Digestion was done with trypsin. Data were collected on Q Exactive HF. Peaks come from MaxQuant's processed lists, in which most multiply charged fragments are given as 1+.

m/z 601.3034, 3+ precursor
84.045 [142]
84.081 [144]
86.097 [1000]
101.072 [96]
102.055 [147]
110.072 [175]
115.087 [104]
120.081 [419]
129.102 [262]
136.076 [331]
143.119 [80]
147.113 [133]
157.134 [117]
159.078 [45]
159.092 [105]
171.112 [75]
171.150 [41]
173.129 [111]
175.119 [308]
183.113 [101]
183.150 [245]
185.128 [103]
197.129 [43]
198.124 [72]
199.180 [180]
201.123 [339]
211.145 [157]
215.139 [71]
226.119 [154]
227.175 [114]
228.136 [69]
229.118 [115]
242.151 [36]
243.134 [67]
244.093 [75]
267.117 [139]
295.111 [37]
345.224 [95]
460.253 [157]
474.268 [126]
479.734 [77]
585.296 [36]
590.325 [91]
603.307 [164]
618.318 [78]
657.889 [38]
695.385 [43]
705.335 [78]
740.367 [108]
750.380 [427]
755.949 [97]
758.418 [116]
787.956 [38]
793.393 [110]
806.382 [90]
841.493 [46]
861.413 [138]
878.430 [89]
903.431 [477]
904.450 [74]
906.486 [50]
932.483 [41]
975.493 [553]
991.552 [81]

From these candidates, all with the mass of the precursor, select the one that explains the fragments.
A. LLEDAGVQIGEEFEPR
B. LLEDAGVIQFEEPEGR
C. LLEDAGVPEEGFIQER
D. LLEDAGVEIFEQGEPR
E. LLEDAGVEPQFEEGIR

It's E: LLEDAGVEPQFEEGIR. Per candidate, the matched b and y ions number 3 for A, 2 for B, 3 for C, 3 for D and 8 for E.

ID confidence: very strong, 99%
Fragment assignments: 84.045 imm(E-H2O), 86.097 imm(L/I), 101.072 imm(Q), 102.055 imm(E), 120.081 imm(F), 175.119 y1, 199.180 a2, 227.175 b2, 228.136 AGV internal, 244.093 DAG internal, 345.224 y3, 474.268 y4, 479.734 y8-NH3^2, 585.296 y5-H2O, 603.307 y5, 750.380 y6, 861.413 y7-NH3, 878.430 y7, 975.493 y8